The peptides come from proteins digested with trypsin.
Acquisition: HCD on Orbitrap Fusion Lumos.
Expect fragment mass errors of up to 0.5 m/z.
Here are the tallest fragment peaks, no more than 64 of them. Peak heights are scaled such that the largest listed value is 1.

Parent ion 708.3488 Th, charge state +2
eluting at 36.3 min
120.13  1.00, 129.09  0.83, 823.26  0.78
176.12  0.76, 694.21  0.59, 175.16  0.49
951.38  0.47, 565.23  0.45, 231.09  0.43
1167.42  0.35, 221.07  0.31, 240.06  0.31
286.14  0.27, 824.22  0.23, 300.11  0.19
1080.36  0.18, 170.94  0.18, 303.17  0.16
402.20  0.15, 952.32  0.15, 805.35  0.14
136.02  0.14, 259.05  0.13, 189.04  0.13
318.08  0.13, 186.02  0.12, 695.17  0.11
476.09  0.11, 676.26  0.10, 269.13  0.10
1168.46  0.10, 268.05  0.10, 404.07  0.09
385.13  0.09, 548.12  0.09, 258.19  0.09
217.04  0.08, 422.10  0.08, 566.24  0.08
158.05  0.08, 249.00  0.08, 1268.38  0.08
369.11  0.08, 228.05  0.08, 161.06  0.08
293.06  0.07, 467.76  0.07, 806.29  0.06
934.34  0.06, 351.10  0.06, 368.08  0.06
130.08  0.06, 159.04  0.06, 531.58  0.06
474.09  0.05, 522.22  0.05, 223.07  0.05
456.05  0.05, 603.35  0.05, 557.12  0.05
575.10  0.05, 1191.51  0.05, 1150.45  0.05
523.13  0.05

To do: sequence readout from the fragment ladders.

The precursor ion at m/z 708.3488 carries charge 2+, so its neutral mass is 1414.683 Da.

Reading the y ions from the C-terminus, with water plus a proton (19.018) as the start:
y1 175.16: +156.14 = R
y2 303.17: +128.01 = K/Q
y3 402.20: +99.03 = V
y4 565.23: +163.03 = Y
y5 694.21: +128.98 = E
y6 823.26: +129.05 = E
y7 951.38: +128.12 = K/Q
y8 1080.36: +128.98 = E
y9 1167.42: +87.06 = S
y10 1268.38: +100.96 = T
From the final y ion to the full peptide (MH+): 147.31 = F

This spectrum was matched to FTSEKEEYVQR, which has a computed mass of 1414.673 Da. Caveat: nothing in these steps tells K from Q.

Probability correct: 99%
Peak identities: y1 = 175.16, y2 = 303.17, y3 = 402.20, y4 = 565.23, y5 = 694.21, y6 = 823.26, y7 = 951.38, y7^2+ = 476.09, y8 = 1080.36, y9 = 1167.42, y10 = 1268.38, b2 = 249.00, b9^2+ = 557.12, y1-NH3 = 158.05, y2-NH3 = 286.14, y3-NH3 = 385.13, y5-H2O = 676.26, y6-H2O = 805.35, y7-NH3 = 934.34, y9-NH3 = 1150.45, b2-H2O = 231.09, b3-H2O = 318.08, a2 = 221.07, y4-NH3 or b9-H2O^2+ = 548.12, immonium Y = 136.02, y4 isotope = 566.24, y5 isotope = 695.17, y6 isotope = 824.22, y7 isotope = 952.32, y9 isotope = 1168.46